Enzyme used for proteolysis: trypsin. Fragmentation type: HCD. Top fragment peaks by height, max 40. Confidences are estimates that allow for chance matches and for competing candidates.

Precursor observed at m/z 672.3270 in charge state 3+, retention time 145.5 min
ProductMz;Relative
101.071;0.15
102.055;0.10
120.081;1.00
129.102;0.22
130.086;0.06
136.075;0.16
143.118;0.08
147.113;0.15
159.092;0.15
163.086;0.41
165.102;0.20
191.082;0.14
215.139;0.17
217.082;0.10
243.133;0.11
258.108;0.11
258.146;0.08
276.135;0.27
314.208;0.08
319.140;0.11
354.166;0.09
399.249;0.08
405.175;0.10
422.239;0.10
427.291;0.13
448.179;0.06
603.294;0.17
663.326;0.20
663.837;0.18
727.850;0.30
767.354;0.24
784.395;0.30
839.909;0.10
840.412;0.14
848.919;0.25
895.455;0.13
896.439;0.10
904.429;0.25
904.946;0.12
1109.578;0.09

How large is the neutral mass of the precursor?
2013.959 Da [(m/z − 1.00728) × 3].

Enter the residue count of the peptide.
A total of 16 residues.

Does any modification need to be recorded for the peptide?
Yes, the following: carbamylation on the N-terminus.

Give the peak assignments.
147.113 (y1 +K); 422.239 (y3 +FQ); 767.354 (y6 +SEE); 895.455 (y7 +K); 1109.578 (y9 +TL); 663.326 (y11++ +SE); 727.850 (y12++ +E); 784.395 (y13++ +L); 848.919 (y14++ +E); 191.082 (b1 +(+43.01)-F); 319.140 (b2 +Q); 448.179 (b3 +E); 129.102 (y1-H2O); 130.086 (y1-NH3); 258.146 (y2-NH3); 839.909 (y14-H2O++); 840.412 (y14-NH3++); 904.429 (y15-NH3++); 163.086 (a1); 215.139 (TL internal); 217.082 (ES internal); 243.133 (EL internal); 258.108 (QE internal); 276.135 (FQ internal); 405.175 (EFQ internal); 101.071 (Q immonium); 102.055 (E immonium); 120.081 (F immonium)

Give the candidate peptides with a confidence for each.
(+43.01)-FQELESETLKSEEFQK - firm, 99%

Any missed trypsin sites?
1, C-terminal to K10.